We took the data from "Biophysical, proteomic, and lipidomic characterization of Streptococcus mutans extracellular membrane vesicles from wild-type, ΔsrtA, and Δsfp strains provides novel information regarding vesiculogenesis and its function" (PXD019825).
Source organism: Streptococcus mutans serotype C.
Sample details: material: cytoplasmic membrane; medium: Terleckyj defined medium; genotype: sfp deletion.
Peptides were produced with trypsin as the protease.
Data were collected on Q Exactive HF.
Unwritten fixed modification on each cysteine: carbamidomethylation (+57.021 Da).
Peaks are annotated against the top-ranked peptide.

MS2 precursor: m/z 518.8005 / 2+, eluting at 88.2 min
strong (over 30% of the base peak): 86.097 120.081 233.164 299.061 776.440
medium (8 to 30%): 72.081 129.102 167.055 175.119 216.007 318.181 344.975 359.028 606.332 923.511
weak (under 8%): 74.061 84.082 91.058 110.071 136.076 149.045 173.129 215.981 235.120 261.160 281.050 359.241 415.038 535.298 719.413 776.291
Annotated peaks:
imm(V): 72.081
imm(L/I): 86.097
imm(F): 120.081
y1: 175.119
a2: 233.164
b2: 261.160
b3: 318.181
y4: 535.298
y5: 606.332
y6: 719.413
y7: 776.440
y8: 923.511
Putative peptide: IFGLANFVR
Confidence: near certain, 99%
Mods: none
Bonds covered: 6 of 8
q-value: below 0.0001
From protein: Cell division protein FtsX (ftsX, A0AAX1K357)
Measured neutral mass: 1035.586 Da
Residues whose order the peaks leave open: N6-V8